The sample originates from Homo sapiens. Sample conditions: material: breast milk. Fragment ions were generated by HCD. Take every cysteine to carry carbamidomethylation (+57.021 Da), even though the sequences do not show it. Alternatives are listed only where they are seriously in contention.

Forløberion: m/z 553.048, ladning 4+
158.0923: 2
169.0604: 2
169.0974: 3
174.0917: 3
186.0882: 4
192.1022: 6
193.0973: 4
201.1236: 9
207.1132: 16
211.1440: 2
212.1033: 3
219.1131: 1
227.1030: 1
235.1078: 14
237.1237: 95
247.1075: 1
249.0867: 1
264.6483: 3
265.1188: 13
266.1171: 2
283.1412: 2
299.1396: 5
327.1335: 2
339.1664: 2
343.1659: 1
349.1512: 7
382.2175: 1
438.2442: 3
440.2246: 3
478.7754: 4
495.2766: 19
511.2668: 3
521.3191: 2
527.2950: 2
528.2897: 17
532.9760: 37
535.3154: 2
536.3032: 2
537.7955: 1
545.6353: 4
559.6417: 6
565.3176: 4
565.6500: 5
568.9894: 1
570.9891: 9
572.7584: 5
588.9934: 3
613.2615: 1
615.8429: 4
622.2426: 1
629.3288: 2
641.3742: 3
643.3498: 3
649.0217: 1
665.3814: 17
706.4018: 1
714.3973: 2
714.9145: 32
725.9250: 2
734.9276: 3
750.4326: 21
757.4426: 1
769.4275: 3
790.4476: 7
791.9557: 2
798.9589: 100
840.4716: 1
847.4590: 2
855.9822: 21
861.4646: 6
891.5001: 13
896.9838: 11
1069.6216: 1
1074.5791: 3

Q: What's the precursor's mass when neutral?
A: (m/z − 1.00728) × 4 = 2208.163 Da.

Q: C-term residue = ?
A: Glutamine (Q).

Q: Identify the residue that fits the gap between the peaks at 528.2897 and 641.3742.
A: A difference of 113.0845 is observed; it matches leucine or isoleucine (L/I), residue mass 113.0841.

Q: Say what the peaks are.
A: [(798.9589, "y14^2"), (237.1237, "a2"), (532.9760, "y14^3"), (714.9145, "y12^2"), (750.4326, "y13^2"), (855.9822, "y15^2"), (528.2897, "y4"), (665.3814, "y11^2"), (207.1132, "int(YA-CO)"), (235.1078, "int(YA)"), (891.5001, "y16^2"), (265.1188, "b2"), (570.9891, "y15^3"), (349.1512, "int(YAN)"), (790.4476, "y14-NH3^2"), (299.1396, "int(YY-CO)"), (615.8429, "y10^2"), (186.0882, "int(AN)"), (641.3742, "y5"), (212.1033, "int(NP)"), (169.0974, "int(PA)"), (511.2668, "y4-NH3"), (769.4275, "y6"), (264.6483, "y4^2"), (1074.5791, "y9"), (327.1335, "int(YY)"), (211.1440, "int(IP)"), (283.1412, "int(ANP)"), (847.4590, "y15-NH3^2"), (158.0923, "int(AN-CO)"), (247.1075, "b2-H2O"), (840.4716, "y7"), (706.4018, "y12-NH3^2"), (613.2615, "b5"), (537.7955, "y9^2"), (649.0217, "y17^3"), (382.2175, "int(PQR)")]

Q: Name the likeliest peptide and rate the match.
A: {"TYYANPAVVRPHAQIPQRQ": "secure"}

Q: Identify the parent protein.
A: Kappa-casein (CSN3, P07498), residues 79 to 97.

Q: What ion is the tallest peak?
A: Ion y14^2 is the peak at m/z 798.9589: the last 14 residues (PAVVRPHAQIPQRQ), charge 2+.